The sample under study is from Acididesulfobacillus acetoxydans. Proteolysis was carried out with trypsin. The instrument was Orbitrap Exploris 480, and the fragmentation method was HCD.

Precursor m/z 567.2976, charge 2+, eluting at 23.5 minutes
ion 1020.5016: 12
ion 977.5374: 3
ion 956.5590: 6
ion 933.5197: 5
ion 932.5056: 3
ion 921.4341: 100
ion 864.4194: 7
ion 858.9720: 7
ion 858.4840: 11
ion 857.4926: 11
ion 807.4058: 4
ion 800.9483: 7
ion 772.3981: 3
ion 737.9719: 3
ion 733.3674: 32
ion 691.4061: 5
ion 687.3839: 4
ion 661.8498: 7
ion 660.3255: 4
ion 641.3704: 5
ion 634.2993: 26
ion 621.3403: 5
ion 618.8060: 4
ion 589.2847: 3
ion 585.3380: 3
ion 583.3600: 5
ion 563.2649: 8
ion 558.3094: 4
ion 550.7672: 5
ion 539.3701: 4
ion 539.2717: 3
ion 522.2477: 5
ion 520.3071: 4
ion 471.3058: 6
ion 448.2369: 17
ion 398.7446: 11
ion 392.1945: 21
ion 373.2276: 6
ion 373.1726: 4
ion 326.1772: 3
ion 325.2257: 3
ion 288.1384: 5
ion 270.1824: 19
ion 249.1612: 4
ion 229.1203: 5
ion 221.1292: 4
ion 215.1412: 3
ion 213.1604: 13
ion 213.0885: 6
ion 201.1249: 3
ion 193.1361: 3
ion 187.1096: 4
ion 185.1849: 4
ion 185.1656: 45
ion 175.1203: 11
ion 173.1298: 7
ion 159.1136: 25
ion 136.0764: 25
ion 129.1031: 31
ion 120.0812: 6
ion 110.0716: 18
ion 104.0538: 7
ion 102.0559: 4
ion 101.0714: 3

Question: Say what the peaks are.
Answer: y1 +R = 175.1203, y4 +AMA = 448.2369, y5 +D = 563.2649, y6 +A = 634.2993, y7 +V = 733.3674, y8 +M = 864.4194, y9 +G = 921.4341, y10 +V = 1020.5016, b2 +IV = 213.1604, b3 +G = 270.1824, a2 = 185.1656, internal-VGM = 288.1384, immonium M = 104.0538

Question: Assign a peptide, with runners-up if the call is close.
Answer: IVGMVADAMAR (0.99)